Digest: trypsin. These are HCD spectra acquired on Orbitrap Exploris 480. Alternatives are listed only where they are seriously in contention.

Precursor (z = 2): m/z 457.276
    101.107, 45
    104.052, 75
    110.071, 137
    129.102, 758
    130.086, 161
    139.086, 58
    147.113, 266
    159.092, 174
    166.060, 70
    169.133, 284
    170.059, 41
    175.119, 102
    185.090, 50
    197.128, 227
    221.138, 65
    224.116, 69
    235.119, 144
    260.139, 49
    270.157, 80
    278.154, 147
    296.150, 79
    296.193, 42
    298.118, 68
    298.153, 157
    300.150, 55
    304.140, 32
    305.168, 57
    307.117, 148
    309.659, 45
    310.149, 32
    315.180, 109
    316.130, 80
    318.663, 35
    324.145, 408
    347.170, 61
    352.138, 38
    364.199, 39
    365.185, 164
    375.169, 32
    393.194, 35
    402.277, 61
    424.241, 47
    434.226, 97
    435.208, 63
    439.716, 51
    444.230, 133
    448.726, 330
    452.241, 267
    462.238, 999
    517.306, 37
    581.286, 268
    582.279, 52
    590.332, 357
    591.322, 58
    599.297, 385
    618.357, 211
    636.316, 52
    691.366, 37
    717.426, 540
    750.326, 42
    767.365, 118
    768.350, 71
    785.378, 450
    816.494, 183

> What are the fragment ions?
ion	m/z
y(1) +R	175.119
y(4) +DVK	517.306
y(5) +T	618.357
y(6) +V	717.426
y(7) +V	816.494
b(2) +PV	197.128
b(3) +V	296.193
a(2)	169.133
immonium K	101.107

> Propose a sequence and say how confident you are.
PVVTDVKR - firm

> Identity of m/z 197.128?
The ion at m/z 197.128 is b(2), corresponding to the first 2 residues (PV), charge 1+.

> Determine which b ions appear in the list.
b2 and b3.